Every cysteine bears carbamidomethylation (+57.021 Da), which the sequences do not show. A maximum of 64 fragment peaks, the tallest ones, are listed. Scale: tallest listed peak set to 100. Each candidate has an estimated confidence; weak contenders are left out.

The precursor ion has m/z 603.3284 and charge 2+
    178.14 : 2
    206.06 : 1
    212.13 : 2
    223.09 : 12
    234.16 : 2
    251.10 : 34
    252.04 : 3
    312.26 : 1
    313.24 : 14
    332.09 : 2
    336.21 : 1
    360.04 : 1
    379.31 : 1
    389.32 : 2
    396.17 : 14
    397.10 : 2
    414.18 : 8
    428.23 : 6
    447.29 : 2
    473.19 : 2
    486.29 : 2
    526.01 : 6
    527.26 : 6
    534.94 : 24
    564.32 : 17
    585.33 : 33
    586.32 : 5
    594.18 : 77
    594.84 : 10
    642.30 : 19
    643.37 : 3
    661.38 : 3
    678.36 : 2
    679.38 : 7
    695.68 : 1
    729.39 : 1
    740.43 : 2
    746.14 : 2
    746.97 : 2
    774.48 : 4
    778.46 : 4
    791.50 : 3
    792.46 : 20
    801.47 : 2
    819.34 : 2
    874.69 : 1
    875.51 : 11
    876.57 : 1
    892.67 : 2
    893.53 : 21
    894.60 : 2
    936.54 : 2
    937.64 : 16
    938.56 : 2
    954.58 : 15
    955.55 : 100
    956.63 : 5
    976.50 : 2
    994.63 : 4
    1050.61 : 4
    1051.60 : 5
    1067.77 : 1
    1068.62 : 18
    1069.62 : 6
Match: HLYLDK(+8)DTGK(+8)
How sure: 99%
Elemental formula: C41[13C]12H84N10[15N]4O17
Precursor error: -0.0 ppm
Cleavages seen: 8 of 9
From protein: Beta-ketoacyl-[acyl-carrier-protein] synthase III (fabH, A6QFJ3)
Protein positions: 189-198
Neutral mass: 1204.642 Da
Order not fixed by the main ion series: G9-K10
Assigned peaks:
  955.55 y8
  594.18 prec-H2O^2
  251.10 b2
  534.94 y9^2
  893.53 b7
  792.46 y7
  642.30 b5
  1068.62 y9
  564.32 y5
  396.17 b3-H2O
  313.24 y3
  223.09 a2
  875.51 b7-H2O
  414.18 b3
  679.38 y6
  527.26 b4
  1069.62 y9+i
  428.23 y4
  956.63 y8+i
  994.63 b8
  1050.61 y9-H2O
  774.48 y7-H2O
  778.46 b6
  643.37 b5+i
  661.38 y6-H2O
  976.50 b8-H2O
  894.60 b7+i
  212.13 y2
  397.10 b3-H2O+i
  876.57 b7-H2O+i

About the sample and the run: The sample was taken from Staphylococcus aureus subsp. aureus str. Newman. The sample: strain: Newman; material: cells; medium: chemically defined medium without methionine; treatment: methionine addition after methionine deprivation; dose: 10 mM methionine. The proteins underwent trypsin digestion. Fragments were measured at unit resolution, so match them within 0.5 m/z.